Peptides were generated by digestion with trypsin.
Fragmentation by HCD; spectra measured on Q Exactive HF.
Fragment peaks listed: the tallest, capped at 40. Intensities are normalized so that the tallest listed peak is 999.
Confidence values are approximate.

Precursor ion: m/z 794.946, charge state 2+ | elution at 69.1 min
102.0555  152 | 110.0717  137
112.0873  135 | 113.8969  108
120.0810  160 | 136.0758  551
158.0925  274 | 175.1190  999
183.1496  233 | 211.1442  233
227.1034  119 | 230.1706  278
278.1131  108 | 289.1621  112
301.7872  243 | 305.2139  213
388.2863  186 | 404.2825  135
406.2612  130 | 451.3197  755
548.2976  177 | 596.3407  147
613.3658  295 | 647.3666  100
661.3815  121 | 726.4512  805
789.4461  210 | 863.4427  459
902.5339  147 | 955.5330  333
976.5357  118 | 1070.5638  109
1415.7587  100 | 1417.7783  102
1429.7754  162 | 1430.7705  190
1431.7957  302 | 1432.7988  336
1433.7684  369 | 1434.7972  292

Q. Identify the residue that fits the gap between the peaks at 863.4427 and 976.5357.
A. They sit 113.0930 apart, and that matches leucine or isoleucine (L/I) (residue mass 113.0841).

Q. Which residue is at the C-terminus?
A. That is arginine (R).

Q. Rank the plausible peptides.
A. [+304.2071]-TIDNDIPIIDR
Match confidence: very high, 99%

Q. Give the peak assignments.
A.
112.09 Imm-R-NH3
158.09 y1-NH3
175.12 y1
305.21 cleaved tag
406.26 b1
596.34 y5-NH3
613.37 y5
726.45 y6
863.44 b5
955.53 y8
976.54 b6
1070.56 y9

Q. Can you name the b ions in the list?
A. b1, b5 and b6.

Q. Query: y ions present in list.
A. y1, y5, y6, y8 and y9.

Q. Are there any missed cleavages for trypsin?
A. No, none.